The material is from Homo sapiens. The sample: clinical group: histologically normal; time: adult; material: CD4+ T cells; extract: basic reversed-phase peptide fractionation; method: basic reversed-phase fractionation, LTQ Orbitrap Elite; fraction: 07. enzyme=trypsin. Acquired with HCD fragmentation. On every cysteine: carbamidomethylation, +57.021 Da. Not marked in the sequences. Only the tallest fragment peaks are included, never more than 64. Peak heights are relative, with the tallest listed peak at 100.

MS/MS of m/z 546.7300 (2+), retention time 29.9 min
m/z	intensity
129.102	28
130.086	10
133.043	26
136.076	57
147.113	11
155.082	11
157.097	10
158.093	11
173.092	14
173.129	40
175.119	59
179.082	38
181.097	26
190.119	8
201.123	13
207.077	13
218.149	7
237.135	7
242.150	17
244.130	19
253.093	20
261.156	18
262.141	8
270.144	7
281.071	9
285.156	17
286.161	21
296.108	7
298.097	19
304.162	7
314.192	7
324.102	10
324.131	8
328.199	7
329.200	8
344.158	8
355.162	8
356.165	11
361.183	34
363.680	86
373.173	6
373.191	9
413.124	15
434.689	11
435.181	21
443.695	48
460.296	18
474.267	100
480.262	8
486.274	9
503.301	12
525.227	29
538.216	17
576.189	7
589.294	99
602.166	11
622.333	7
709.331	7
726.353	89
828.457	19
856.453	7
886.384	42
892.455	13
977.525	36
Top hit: [Carbamyl]-YCHDLGER
Reliability: 99%
Modified residues: carbamylation on the N-terminus; Calculated monoisotopic mass: 1091.4454 Da; Intensity explained: 60%; Bond coverage: 7 of 7; Protein: Myb-binding protein 1A (MYBBP1A, Q9BQG0); Position in protein: 889-896; Taxon: Homo sapiens; Neutral mass: 1091.445 Da; Stretches of unproven order: none
Matched peaks:
ion	m/z
y1	175.119
y2	304.162
y3	361.183
y4	474.267
y5	589.294
y6	726.353
y6++	363.680
y7	886.384
y7++	443.695
b1	207.077
y1-NH3	158.093
y3-NH3	344.158
y6-NH3	709.331
y7-H2O++	434.689
y7-NH3++	435.181
a1	179.082
p-NH3++	538.216
internal HD	253.093
internal CH	298.097
internal CHD	413.124
imm(C(cam))	133.043
imm(Y)	136.076